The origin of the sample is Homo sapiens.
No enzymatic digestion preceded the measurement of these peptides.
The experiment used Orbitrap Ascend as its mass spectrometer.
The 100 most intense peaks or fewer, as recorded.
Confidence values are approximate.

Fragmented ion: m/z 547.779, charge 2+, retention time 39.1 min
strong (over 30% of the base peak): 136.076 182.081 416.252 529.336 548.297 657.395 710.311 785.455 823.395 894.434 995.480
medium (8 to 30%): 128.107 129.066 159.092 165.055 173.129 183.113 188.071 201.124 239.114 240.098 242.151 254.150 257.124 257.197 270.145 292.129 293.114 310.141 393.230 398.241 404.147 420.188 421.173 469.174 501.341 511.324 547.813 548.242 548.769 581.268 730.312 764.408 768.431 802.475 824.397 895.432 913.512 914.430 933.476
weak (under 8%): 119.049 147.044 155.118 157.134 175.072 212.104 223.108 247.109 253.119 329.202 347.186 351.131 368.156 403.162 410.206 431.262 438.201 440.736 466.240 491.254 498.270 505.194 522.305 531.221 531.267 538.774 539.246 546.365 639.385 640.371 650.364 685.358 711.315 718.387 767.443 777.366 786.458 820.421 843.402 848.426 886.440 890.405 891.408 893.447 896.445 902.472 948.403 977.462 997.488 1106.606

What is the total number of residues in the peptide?
Number of residues: 9.

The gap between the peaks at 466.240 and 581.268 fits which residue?
The interval measures 115.028 and matches aspartate (D), residue mass 115.027.

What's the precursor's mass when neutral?
The expression (m/z − 1.00728) × 2 evaluates to 1093.543 Da.

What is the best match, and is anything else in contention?
1) VTAIEDRQY, probability 0.99

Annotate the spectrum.
182.08 (y1+ +Y), 310.14 (y2+ +Q), 466.24 (y3+ +R), 581.27 (y4+ +D), 710.31 (y5+ +E), 823.40 (y6+ +I), 894.43 (y7+ +A), 995.48 (y8+ +T), 201.12 (b2+ +VT), 292.13 (y2-H2O+), 293.11 (y2-NH3+), 977.46 (y8-H2O+), 183.11 (b2-H2O+), 254.15 (b3-H2O+), 173.13 (a2+), 538.77 (parent-H2O++), 136.08 (Imm-Y), 711.32 (y5+ isotope), 824.40 (y6+ isotope), 895.43 (y7+ isotope)
Another precursor seems to contribute: DSENQRLAY, 2+, precursor 548.26. Ions: 253.12 (y2+), 522.31 (y4+), 650.36 (y5+), 730.31 (b6+), 764.41 (y6+), 843.40 (b7+), 893.45 (y7+), 914.43 (b8+)